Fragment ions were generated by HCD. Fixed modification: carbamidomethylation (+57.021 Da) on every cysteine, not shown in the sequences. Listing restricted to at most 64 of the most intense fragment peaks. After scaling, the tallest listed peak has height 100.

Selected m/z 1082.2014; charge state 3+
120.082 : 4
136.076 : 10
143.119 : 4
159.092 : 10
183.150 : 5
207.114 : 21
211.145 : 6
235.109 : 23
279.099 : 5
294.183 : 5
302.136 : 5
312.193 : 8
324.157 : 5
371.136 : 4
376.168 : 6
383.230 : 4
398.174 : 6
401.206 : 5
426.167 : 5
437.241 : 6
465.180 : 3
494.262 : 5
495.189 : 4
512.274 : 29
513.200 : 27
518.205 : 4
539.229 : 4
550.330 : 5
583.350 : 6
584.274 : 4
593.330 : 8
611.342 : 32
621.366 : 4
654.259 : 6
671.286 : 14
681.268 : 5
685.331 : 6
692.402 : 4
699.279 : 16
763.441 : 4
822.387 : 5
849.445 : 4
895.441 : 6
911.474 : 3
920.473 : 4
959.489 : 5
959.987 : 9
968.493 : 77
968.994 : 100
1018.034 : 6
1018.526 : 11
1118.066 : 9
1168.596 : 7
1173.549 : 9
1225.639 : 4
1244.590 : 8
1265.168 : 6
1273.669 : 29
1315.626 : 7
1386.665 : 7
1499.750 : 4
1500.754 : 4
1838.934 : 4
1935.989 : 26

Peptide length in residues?
Length: 29 residues.

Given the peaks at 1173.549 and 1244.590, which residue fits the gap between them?
Observed 71.041, residue mass 71.037, matched to alanine (A).

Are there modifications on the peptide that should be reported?
Modifications to report: none.

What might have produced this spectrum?
SFYDWPLTAEVPPELLAAAGFFHTGHQDK
Est. probability: 99%

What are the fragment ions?
y18^2+ 13C = 968.99; y18^2+ = 968.49; PLTAEV internal = 611.34; y24^2+ = 1273.67; PLTAE internal = 512.27; b4 = 513.20; y18 = 1935.99; b2 = 235.11; a2 = 207.11; b5 = 699.28; a5 = 671.29; imm W = 159.09; imm Y = 136.08; y21^2+ = 1118.07; y18-NH3^2+ = 959.99; y10 = 1173.55; PLT internal = 312.19; y11 = 1244.59; y13 = 1386.67; y22^2+ = 1168.60; y12 = 1315.63; y6 = 685.33; PL internal = 211.15; b3 = 398.17; PPEL internal = 437.24; y24-NH3^2+ = 1265.17; y19^2+ = 1018.03; y18-H2O^2+ = 959.49; b5-H2O = 681.27; VPP internal = 294.18; PPELL internal = 550.33; y7 = 822.39; TAEV internal = 401.21; TAE internal = 302.14; PPE internal = 324.16; YD internal = 279.10; PL-CO internal = 183.15; FYD internal = 426.17; PPELLA internal = 621.37; y17 = 1838.93; y14 13C = 1500.75; PLTA internal = 383.23; y5 = 584.27; y14 = 1499.75; imm F = 120.08; b4-H2O = 495.19; YDW internal = 465.18